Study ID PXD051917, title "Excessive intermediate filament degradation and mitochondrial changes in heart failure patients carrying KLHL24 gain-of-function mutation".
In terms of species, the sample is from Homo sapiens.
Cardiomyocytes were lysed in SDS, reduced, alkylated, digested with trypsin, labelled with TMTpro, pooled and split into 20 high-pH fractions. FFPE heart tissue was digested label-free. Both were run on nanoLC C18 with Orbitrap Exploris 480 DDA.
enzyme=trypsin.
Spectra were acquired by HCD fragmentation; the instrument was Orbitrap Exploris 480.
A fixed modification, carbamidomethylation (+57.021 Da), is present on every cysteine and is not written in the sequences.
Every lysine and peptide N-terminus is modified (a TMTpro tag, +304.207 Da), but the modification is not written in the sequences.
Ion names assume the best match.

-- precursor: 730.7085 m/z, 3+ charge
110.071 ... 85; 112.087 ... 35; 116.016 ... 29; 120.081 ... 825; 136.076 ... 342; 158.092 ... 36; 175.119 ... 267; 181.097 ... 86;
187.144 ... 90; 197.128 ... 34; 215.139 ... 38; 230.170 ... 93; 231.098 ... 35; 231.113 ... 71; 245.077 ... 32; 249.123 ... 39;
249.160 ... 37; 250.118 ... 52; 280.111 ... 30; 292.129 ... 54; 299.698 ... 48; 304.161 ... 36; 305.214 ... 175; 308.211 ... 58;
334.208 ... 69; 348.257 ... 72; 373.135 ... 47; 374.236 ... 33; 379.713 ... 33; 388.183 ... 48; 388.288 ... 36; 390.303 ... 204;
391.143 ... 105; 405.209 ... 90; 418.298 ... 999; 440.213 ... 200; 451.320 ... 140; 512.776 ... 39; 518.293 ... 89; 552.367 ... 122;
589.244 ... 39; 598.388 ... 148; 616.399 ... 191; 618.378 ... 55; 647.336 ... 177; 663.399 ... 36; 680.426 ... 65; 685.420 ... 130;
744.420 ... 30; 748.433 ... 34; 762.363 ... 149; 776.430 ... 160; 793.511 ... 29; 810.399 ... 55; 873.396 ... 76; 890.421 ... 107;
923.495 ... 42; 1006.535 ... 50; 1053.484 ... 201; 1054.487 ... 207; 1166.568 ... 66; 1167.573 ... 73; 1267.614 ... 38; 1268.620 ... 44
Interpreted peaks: y1 = 175.119, y2 = 304.161, y3 = 405.209, y4 = 518.293, y5 = 647.336, y6 = 762.363, y7 = 890.421, y8 = 1053.484, y9 = 1166.568, y10 = 1267.614, b1 = 418.298, b3 = 616.399, b4 = 776.430, b5 = 923.495, y1-NH3 = 158.092, y3-NH3 = 388.183, y7-NH3 = 873.396, b3-H2O = 598.388, b6-H2O = 1006.535, a1 = 390.303, a4 = 748.433, internal-TL-CO = 187.144, internal-TL-H2O = 197.128, internal-TL = 215.139, internal-TE = 231.098, internal-FT-H2O = 231.113, internal-DE = 245.077, internal-FT = 249.123, internal-YQ = 292.129, internal-QDE = 373.135, imm. R-NH3 = 112.087, imm. F = 120.081, imm. Y = 136.076, cleaved tag = 305.214, y8 M+1 = 1054.487, y9 M+1 = 1167.573, y10 M+1 = 1268.620
Putative IDs:
1. IPTCFTLYQDEITER | 99%
Mods: only the fixed ones | Elemental formula: C91[13C]7H153N21[15N]2O31S | Monoisotopic mass: 2189.0999 Da | Precursor mass error: +1.7 ppm | Cleavages seen: 13 of 14 | Taxon: Homo sapiens | Measured neutral mass: 2189.104 Da